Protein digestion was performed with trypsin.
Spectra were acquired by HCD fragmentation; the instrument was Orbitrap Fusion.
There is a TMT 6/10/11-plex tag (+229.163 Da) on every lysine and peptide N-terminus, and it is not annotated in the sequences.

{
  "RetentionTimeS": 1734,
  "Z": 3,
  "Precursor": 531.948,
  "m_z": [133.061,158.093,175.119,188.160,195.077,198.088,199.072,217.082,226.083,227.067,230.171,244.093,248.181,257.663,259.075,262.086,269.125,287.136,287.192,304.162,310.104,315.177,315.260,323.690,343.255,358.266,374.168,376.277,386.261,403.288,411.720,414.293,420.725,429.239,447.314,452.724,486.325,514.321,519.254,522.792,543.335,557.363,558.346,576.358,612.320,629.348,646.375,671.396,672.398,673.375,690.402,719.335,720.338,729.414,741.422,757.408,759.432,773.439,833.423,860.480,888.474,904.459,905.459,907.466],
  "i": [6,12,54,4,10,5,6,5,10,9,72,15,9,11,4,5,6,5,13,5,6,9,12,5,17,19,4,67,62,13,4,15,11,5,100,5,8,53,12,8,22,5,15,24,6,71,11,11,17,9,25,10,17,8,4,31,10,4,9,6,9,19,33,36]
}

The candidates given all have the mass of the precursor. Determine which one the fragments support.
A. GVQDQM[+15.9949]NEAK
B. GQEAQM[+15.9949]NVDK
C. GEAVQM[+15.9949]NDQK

Best fit: A
Matches among the b and y ions: 9 for A, 2 for B and 2 for C.

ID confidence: almost certain, 99%
Peaks accounted for: intact tag 230.171, int(QD) 244.093, int(M[+15.9949]N) 262.086, b1 287.192, a2 358.266, y1 376.277, b2 386.261, y2 447.314, a3 486.325, b3 514.321, y3-H2O 558.346, y3 576.358, b4-NH3 612.320, b4 629.348, y4-NH3 673.375, y4 690.402, a5 729.414, b5 757.408, y5-CH4SO 773.439